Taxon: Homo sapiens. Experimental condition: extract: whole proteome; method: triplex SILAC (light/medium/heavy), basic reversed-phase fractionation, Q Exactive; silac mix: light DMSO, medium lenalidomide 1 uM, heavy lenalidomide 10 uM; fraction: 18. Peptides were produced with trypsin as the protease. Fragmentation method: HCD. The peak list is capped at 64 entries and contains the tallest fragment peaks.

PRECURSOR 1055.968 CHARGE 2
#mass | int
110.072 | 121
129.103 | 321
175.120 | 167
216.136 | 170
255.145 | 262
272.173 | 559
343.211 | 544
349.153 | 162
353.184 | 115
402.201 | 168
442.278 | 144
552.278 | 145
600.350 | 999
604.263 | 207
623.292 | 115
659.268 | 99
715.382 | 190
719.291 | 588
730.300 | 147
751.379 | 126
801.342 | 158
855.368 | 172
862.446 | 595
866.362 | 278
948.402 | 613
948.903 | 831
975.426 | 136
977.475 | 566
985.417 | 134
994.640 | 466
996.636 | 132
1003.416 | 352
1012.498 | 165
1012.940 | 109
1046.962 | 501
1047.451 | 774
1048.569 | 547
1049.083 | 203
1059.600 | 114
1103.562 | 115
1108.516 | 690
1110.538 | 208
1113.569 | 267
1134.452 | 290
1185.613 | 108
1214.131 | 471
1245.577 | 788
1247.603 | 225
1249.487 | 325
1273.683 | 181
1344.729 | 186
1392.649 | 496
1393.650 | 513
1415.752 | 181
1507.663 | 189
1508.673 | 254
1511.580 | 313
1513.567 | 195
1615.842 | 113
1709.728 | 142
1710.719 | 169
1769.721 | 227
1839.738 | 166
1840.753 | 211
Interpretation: SKGESDDFHMDFDSAVAPR - firm
Modifications: none; Monoisotopic mass: 2109.9062 Da; Explained intensity: 69%; Bonds covered: 14 of 18; Protein's organism: Homo sapiens; Residues whose order the peaks leave open: S1-K2, G3-E4, S5-D6, S14-A15
Fragment assignments:
H immonium 110.07
y1 175.12
b2 216.14
b3-H2O 255.15
y2 272.17
y3 343.21
b4 402.20
y4 442.28
y6 600.35
b6 604.26
y11++ 623.29
y7 715.38
b7 719.29
y15++ 855.37
y8 862.45
b8 866.36
y17++ 948.40
y17++ isotope 948.90
a9 975.43
y9 977.48
b9-H2O 985.42
b9 1003.42
parent-H2O++ 1046.96
parent-NH3++ 1047.45
y10 1108.52
b10 1134.45
y11 1245.58
b11 1249.49
y12 1392.65
y12 isotope 1393.65
y13 1507.66
y13 isotope 1508.67
b13 1511.58
y15 1709.73
y15 isotope 1710.72